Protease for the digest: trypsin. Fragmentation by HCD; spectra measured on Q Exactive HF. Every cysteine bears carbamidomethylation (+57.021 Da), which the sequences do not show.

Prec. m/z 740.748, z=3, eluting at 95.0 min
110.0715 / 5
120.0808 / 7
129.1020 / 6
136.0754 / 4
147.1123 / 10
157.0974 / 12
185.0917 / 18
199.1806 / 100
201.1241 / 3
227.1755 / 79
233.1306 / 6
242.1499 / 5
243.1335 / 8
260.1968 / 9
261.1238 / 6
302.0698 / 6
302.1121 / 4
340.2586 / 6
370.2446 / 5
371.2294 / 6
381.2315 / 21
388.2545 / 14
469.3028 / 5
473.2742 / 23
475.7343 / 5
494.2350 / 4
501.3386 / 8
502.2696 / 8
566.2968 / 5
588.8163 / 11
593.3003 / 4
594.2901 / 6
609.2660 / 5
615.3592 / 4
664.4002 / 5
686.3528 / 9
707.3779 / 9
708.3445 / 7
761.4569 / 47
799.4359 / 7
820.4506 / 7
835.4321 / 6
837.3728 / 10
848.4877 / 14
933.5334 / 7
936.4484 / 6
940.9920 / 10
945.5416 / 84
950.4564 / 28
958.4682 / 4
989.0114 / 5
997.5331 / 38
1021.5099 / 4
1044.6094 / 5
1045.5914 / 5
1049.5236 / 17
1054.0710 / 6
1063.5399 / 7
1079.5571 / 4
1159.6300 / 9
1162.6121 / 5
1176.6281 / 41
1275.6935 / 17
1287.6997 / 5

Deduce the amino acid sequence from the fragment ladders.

The precursor is at m/z 740.748, its charge is 3+, and its neutral mass is 2219.222 Da.

Reading from the C-terminal end, the y series starts at water plus a proton (19.018):
y1 147.1123: +128.0945 = K
y2 260.1968: +113.0845 = L/I
y3 388.2545: +128.0577 = Q
y4 501.3386: +113.0841 = L/I
y5 664.4002: +163.0616 = Y
y6 761.4569: +97.0567 = P
y7 848.4877: +87.0308 = S
y8 945.5416: +97.0539 = P
y9 1044.6094: +99.0678 = V
y10 1159.6300: +115.0206 = D
y11 1287.6997: +128.0697 = Q
Whole peptide (MH+) minus the last y ion: 932.53 = an unassigned stretch

b ladder, starting at 1.007 for a proton, read from the N-terminus:
b2 227.1755: +226.1682 = tentatively L/I + L/I
b3 340.2586: +113.0831 = L/I
b4 469.3028: +129.0442 = E
b(n) 820.4506: +351.1478 = an unassigned stretch
b(n) 933.5334: +113.0828 = L/I
b(n) 1176.6281: +243.0947 = a gap (could be D + Q, or E + N, or G + W, in either order)
b(n) 1275.6935: +99.0654 = V

Result: {226.1682}LE{351.1478}LQDVPSPYLQLK, incomplete where a mass is shown. Leu and Ile weigh the same, so both are written L.

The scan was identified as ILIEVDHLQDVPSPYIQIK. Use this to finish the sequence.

IL accounts for the 226.1682 gap (calc. 226.168).
VDH accounts for the 351.1478 gap (calc. 351.154).
Calculated mass 2219.220 Da; observed 2219.222 Da.

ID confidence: firm, 99%
Interpreted peaks: imm H at 110.0715 | y1-H2O at 129.1020 | imm Y at 136.0754 | y1 at 147.1123 | PS-CO internal at 157.0974 | PS internal at 185.0917 | a2 at 199.1806 | b2 at 227.1755 | PY-CO internal at 233.1306 | LQ internal at 242.1499 | IE internal at 243.1335 | y2 at 260.1968 | PY internal at 261.1238 | b3 at 340.2586 | y3-H2O at 370.2446 | y3-NH3 at 371.2294 | y6^2+ at 381.2315 | y3 at 388.2545 | b4 at 469.3028 | y8^2+ at 473.2742 | DHLQ internal at 494.2350 | y4 at 501.3386 | PYIQ internal at 502.2696 | b10^2+ at 588.8163 | y5 at 664.4002 | PSPYIQ internal at 686.3528 | y6 at 761.4569 | b7 at 820.4506 | y7 at 848.4877 | b8 at 933.5334 | y16^2+ at 940.9920 | y8 at 945.5416 | y17-NH3^2+ at 989.0114 | y17^2+ at 997.5331 | y9 at 1044.6094 | y18^2+ at 1054.0710 | y10 at 1159.6300 | b10 at 1176.6281 | b11 at 1275.6935 | y11 at 1287.6997